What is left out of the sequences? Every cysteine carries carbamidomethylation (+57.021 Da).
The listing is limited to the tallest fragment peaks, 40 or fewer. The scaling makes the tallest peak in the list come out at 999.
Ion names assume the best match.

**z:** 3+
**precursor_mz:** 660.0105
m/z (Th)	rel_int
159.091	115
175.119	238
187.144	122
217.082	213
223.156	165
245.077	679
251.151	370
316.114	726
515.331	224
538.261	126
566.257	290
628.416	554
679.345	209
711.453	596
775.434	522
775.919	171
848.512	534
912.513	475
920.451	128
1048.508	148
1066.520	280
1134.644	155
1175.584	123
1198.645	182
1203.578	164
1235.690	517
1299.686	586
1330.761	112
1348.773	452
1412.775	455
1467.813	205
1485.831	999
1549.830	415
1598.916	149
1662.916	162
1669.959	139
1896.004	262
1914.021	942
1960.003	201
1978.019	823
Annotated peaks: 175.12 y1+ +R, 515.33 y4+ +NLL, 628.42 y5+ +L, 912.51 y7+ +HM(ox), 1198.65 y10+ +GTQ, 1299.69 y11+ +T, 1412.78 y12+ +L, 1549.83 y13+ +H, 1662.92 y14+ +L, 245.08 b2+ +DE, 316.11 b3+ +A, 566.26 b5+ +LH, 679.35 b6+ +L, 1066.52 b10+, 1203.58 b11+ +H, 711.45 y6-CH4SO+, 848.51 y7-CH4SO+, 1134.64 y10-CH4SO+, 1235.69 y11-CH4SO+, 1348.77 y12-CH4SO+, 1485.83 y13-CH4SO+, 1598.92 y14-CH4SO+, 1669.96 y15-CH4SO+, 920.45 b9-H2O+, 1048.51 b10-H2O+, 217.08 a2+, 538.26 a5+, 1175.58 a11+, 1978.02 precursor+, 223.16 internal LH-CO, 251.15 internal LH
Ranked matches: {"DEALHLTGTQHM(ox)LNLLR": 0.99}
Elemental formula: C84H140N26O27S
Monoisotopic mass: 1977.0102 Da
Share of listed intensity explained: 81%
Cleavages seen: 11 of 16
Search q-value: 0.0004

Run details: Taxon: Enterobacter cloacae. The protease used was trypsin. The mass spectrometer was Q Exactive Plus. These are deconvoluted peaks, so an ion of higher charge, the precursor included, can appear at its 1+ m/z.